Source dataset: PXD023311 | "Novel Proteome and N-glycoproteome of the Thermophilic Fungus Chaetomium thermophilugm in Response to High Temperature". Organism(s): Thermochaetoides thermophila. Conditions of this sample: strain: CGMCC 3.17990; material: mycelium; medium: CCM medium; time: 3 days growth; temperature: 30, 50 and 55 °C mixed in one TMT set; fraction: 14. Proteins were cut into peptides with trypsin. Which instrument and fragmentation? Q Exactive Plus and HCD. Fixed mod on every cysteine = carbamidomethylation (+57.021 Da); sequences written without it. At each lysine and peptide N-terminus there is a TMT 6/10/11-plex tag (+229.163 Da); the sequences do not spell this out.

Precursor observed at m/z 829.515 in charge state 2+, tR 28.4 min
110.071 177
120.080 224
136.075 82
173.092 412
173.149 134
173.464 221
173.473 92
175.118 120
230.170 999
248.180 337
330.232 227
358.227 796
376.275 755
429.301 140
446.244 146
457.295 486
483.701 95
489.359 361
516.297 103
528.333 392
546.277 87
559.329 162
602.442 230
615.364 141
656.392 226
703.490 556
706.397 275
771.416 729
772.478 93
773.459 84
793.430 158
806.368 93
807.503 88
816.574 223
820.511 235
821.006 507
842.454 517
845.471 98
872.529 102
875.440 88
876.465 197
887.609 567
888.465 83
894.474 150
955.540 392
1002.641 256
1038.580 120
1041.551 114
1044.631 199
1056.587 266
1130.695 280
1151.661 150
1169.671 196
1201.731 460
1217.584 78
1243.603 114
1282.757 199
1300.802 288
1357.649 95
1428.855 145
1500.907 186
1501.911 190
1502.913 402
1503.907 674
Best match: QVAQDAITLLK - firm, 99%
Formula: C69[13C]8H134N16[15N]2O21
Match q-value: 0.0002
Organism: Chaetomium thermophilum
Observed mass: 1657.015 Da
Fragment matches: {"376.275": "y1", "489.359": "y2", "602.442": "y3", "703.490": "y4", "816.574": "y5", "887.609": "y6", "1002.641": "y7", "1130.695": "y8", "1201.731": "y9", "1300.802": "y10", "358.227": "b1", "457.295": "b2", "528.333": "b3", "656.392": "b4", "771.416": "b5", "842.454": "b6", "955.540": "b7", "1056.587": "b8", "1169.671": "b9", "1282.757": "b10", "1038.580": "b8-H2O", "1151.661": "b9-H2O", "330.232": "a1", "429.301": "a2", "820.511": "precursor-H2O++", "821.006": "precursor-NH3++", "230.170": "whole tag"}